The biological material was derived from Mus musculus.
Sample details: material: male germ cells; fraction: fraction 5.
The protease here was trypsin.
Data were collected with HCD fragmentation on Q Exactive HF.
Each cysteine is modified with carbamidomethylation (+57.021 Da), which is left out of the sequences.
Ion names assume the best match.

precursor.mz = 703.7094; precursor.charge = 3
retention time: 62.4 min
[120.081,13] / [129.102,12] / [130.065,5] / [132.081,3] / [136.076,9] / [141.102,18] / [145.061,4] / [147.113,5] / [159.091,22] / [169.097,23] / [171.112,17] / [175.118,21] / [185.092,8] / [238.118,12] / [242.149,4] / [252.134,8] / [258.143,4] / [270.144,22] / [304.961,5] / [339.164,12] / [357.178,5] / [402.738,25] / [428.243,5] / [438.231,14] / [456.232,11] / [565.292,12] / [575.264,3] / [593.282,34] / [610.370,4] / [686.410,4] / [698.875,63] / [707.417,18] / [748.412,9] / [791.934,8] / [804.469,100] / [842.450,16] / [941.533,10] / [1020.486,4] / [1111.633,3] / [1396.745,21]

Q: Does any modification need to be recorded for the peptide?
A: Negative.

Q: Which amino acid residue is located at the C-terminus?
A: Residue: arginine (R).

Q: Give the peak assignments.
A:
175.118  y1+
610.370  y6+
707.417  y7+
804.469  y8+
402.738  y8++
941.533  y9+
1111.633  y11+
1396.745  y14+
698.875  y14++
748.412  y15++
791.934  y16++
842.450  y17++
171.112  b2+
258.143  b3+
141.102  int(PA-CO)
145.061  int(GS)
169.097  int(PA)
185.092  int(SP)
252.134  int(PPG)
270.144  int(PAT)
357.178  int(SPAT)
593.282  int(PGMGLH)

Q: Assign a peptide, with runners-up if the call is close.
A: LGSPATSVPGMGLHPPGPPLAR
How sure: firm

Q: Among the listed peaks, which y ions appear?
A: y1, y6, y7, y8, y9, y11, y14, y15, y16 and y17.

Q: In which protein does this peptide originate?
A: Endoplasmic reticulum junction formation protein lunapark (Lnpk, Q7TQ95), residues 220 to 241.

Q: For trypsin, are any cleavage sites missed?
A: Count: 0.